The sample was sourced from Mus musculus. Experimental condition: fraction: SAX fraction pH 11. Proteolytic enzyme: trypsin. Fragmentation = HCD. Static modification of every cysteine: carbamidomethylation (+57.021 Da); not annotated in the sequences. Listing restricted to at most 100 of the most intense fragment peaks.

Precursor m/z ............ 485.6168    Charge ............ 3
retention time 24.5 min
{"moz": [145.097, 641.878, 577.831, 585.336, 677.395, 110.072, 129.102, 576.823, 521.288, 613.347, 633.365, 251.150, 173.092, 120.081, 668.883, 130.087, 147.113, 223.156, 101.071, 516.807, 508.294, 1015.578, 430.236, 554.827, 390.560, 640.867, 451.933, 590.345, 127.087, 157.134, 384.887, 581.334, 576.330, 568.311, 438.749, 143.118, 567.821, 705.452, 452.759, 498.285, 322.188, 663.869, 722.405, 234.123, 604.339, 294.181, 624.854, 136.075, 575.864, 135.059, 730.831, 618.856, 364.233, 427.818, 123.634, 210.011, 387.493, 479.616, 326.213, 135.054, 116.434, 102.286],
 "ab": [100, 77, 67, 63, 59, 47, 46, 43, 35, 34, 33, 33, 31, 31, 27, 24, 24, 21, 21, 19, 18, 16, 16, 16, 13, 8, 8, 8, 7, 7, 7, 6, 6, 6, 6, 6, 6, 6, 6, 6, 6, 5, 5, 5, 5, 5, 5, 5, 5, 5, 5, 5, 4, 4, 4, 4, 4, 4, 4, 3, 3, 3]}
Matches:
1. TALHLRARQNFK: 99%
Modified residues: none | Chemical formula: C64H107N23O16 | Calculated mass: 1453.8266 Da | Error: +1.3 ppm | Backbone bonds with an ion: 6 of 11 | Source protein: Major vault protein (Mvp, Q9EQK5) | Location: 225-236 | Protein's organism: Mus musculus | Measured neutral mass: 1453.829 Da
Fragment matches:
* 147.11 = y1
* 294.18 = y2
* 516.81 = y8(2+)
* 585.34 = y9(2+)
* 390.56 = y9(3+)
* 641.88 = y10(2+)
* 677.40 = y11(2+)
* 451.93 = y11(3+)
* 173.09 = b2
* 581.33 = b10(2+)
* 129.10 = y1-H2O
* 130.09 = y1-NH3
* 1015.58 = y8-NH3
* 508.29 = y8-NH3(2+)
* 576.82 = y9-NH3(2+)
* 633.37 = y10-NH3(2+)
* 668.88 = y11-NH3(2+)
* 145.10 = a2
* 479.62 = precursor-H2O(3+)
* 223.16 = internal LH-CO
* 251.15 = internal LH
* 322.19 = internal ALH
* 364.23 = internal LHL
* 101.07 = imm Q
* 110.07 = imm H
* 120.08 = imm F